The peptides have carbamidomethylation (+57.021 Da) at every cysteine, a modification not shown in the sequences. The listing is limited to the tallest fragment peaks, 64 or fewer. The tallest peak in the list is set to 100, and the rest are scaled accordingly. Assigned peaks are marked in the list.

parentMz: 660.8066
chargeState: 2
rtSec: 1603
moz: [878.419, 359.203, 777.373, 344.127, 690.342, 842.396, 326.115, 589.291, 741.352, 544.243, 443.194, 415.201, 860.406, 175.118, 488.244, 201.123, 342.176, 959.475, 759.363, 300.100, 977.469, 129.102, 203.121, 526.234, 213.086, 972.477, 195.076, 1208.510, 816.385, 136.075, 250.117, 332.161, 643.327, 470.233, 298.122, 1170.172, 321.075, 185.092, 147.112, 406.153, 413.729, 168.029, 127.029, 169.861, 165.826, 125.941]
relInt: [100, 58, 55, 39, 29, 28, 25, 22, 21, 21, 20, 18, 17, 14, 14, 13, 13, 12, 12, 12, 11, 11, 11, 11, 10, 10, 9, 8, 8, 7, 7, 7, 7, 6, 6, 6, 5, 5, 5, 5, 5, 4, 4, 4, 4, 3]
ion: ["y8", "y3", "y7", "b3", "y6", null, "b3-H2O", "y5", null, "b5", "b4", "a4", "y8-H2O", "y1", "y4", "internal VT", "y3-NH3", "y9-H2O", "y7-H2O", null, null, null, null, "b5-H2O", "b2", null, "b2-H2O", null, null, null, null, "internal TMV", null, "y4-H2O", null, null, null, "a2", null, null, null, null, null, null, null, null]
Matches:
#1 [Glu->pyro-Glu]-ETMVTSTTEPSR 0.75
Observed mass: 1319.599 Da

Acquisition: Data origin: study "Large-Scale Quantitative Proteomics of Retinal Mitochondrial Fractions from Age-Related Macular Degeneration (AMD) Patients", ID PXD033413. Derived from Homo sapiens. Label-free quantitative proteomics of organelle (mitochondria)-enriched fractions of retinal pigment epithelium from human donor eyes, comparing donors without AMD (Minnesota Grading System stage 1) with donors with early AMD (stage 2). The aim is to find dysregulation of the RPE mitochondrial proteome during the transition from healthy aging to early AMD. The protease here was trypsin. The data come from Orbitrap Fusion Lumos.